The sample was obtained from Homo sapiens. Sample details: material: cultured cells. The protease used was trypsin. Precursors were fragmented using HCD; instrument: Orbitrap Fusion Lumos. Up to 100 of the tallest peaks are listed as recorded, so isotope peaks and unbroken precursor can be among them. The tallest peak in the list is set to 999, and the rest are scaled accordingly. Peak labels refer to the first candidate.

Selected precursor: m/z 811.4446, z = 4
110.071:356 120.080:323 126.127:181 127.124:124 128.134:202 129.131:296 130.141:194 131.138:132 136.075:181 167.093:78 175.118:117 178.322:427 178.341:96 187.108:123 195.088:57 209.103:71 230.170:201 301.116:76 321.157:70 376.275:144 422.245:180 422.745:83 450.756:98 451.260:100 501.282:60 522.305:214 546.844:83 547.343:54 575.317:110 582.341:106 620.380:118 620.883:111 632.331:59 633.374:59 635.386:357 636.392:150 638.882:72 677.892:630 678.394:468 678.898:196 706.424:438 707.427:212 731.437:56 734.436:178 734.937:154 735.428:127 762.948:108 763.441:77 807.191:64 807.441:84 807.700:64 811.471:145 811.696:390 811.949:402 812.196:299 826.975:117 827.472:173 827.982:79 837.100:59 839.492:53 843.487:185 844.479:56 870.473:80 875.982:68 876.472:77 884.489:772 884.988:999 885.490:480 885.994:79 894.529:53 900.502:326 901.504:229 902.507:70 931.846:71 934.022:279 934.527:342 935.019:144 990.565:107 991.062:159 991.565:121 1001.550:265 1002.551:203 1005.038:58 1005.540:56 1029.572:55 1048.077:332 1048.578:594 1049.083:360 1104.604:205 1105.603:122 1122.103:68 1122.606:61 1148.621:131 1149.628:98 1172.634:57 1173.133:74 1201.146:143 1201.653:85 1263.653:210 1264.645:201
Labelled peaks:
- 884.99: b11++ isotope
- 884.49: b11++
- 677.89: b7++
- 1048.58: b14++ isotope
- 885.49: b11++ 2nd isotope
- 678.39: b7++ isotope
- 706.42: y6
- 1049.08: b14++ 2nd isotope
- 635.39: y5
- 110.07: H immonium
- 934.53: b12++ isotope
- 1048.08: b14++
- 900.50: y8
- 120.08: F immonium
- 129.13: reporter ion
- 934.02: b12++
- 1001.55: y9
- 901.50: y8 isotope
- 522.31: y4
- 707.43: a4
- 1263.65: y11
- 1002.55: y9 isotope
- 128.13: reporter ion
- 230.17: whole tag
- 1264.65: y11 isotope
- 678.90: b7++ 2nd isotope
- 130.14: reporter ion
- 843.49: y7
- 136.08: Y immonium
- 126.13: reporter ion
- 422.25: y7++
- 734.44: b8++
- 827.47: b10++ isotope
- 991.06: b13++ isotope
- 734.94: b8++ isotope
- 636.39: y5 isotope
- 131.14: reporter ion
- 1148.62: y10
- 735.43: b4
- 127.12: reporter ion
- 187.11: a2
- 991.57: b13++ 2nd isotope
- 620.38: b6++
- 175.12: y1
- 826.98: b10++
- 620.88: b6++ isotope
- 762.95: b9++
- 990.57: b13++
- 451.26: y3
- 1149.63: y10 isotope
- 450.76: y8++
- 807.44: p-NH3++++ isotope
- 422.75: y7++ isotope
- 546.84: b5++
- 885.99: b11++ 3rd isotope
- 167.09: int GH-CO
- 301.12: int GQD
- 209.10: int HA
- 902.51: y8 2nd isotope
- 321.16: y2-NH3
- 875.98: b11-NH3++
- 807.19: p-NH3++++
- 501.28: y9++
- 632.33: y11++
- 195.09: int GH
- 547.34: b5++ isotope
Best match: DVYK[TMT6plex]K[TMT6plex]FDLGQDVIDFTGHALALYR
Assignment confidence: 99%
Mods: a TMT 6/10/11-plex tag on K4 and a TMT 6/10/11-plex tag on K5
Formula: C145[13C]8H234N34[15N]2O41
Monoisotopic mass: 3241.7541 Da
Precursor mass error: -1.5 ppm
Source protein: Rab GDP dissociation inhibitor beta (GDI2, P50395)
Residues: 170-193
Protein's organism: Homo sapiens
Neutral mass: 3241.749 Da
Stretches of unproven order: D1-K4, L22-Y23